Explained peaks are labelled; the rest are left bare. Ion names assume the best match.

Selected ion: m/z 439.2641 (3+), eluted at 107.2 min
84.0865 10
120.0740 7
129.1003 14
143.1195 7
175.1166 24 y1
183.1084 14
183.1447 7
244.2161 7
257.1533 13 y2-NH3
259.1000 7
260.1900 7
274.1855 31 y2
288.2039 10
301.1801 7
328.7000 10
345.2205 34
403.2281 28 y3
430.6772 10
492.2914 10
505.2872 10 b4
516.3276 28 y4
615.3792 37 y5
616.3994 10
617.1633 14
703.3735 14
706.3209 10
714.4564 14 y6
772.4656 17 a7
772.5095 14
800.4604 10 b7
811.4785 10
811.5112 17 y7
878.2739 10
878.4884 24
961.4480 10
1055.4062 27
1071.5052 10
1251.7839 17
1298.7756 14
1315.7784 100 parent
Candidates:
1. KM[Oxidation]TKPVVIEVR (0.98)
Mods: oxidation on M2 | Matched intensity: 49% | Bond coverage: 7 of 10 | Precursor neutral mass: 1314.770 Da | Residues the ladder does not order: K1-K4

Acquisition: Sample details: organism: Helicobacter pylori. The protein sample was treated with trypsin for digestion.